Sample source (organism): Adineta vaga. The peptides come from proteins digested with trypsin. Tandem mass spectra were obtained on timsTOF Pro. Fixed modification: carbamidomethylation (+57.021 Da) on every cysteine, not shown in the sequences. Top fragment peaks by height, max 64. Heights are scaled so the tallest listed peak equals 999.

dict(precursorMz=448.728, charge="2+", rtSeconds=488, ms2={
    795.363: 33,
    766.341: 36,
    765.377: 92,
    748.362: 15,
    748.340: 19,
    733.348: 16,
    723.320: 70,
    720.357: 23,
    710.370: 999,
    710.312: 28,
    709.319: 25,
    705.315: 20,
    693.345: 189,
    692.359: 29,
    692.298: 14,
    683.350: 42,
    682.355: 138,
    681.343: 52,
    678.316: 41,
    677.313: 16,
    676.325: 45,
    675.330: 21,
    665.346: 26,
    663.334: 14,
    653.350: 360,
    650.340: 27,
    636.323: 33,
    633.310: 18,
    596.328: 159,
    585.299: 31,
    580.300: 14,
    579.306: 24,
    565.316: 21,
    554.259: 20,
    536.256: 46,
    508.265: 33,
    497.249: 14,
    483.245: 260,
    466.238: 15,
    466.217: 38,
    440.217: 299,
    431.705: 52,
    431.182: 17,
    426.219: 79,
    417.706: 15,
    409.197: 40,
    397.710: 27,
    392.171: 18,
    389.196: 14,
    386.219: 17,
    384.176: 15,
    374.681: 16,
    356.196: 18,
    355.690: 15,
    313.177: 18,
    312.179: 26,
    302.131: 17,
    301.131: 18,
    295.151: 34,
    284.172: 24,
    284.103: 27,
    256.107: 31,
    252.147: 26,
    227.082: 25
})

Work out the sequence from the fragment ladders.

Neutral precursor mass: 895.441 Da, from m/z 448.728 at charge 2+.

y series from the C-terminal end, starting value H2O + H+ (19.018):
y2 312.179: +293.161 = maybe H + R; order not shown
y3 426.219: +114.040 = N
y4 483.245: +57.026 = G
y5 596.328: +113.083 = L/I
y6 653.350: +57.022 = G
y7 710.370: +57.020 = G
From: last y ion; to: whole peptide (MH+); difference: 186.08 = W

That gives WGGLGN<gap 293.161>; these steps do not settle the rest. Leu and Ile weigh the same, so both are written L.

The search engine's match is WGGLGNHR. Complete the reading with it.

293.161 = HR (calculated 293.160)
Calculated mass 895.441 Da; observed 895.441 Da.

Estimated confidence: 0.99
Annotated peaks: 312.179 (y2), 426.219 (y3), 483.245 (y4), 596.328 (y5), 653.350 (y6), 710.370 (y7), 355.690 (y7++), 301.131 (b3), 295.151 (y2-NH3), 409.197 (y3-NH3), 466.217 (y4-NH3), 579.306 (y5-NH3), 636.323 (y6-NH3), 693.345 (y7-NH3), 705.315 (b7-NH3), 440.217 (precursor-NH3++)